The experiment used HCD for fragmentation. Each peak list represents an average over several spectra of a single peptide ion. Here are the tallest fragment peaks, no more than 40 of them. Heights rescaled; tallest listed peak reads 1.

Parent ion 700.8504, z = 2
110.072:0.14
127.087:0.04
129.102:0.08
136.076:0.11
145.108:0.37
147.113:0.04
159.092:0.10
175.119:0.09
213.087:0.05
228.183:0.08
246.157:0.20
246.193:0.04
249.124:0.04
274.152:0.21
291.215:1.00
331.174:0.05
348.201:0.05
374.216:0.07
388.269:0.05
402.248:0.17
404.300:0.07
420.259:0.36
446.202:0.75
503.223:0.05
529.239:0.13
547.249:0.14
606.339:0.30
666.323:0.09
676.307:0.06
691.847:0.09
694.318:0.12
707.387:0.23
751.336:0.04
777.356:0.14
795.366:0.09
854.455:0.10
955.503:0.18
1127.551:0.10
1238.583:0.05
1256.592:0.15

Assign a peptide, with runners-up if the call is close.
{"[iTRAQ4plex]-EGDTFTWEK[iTRAQ4plex]": "very strong"}

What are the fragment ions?
mz,ion
145.108,tag ion
159.092,imm. W
246.157,a1
249.124,internal TF
274.152,b1
291.215,y1
331.174,b2
402.248,y2-H2O
420.259,y2
446.202,b3
529.239,b4-H2O
547.249,b4
606.339,y3
666.323,a5
676.307,b5-H2O
691.847,parent-H2O^2+
694.318,b5
707.387,y4
777.356,b6-H2O
795.366,b6
854.455,y5
955.503,y6
1127.551,y8

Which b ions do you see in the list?
b1, b2, b3, b4, b5 and b6.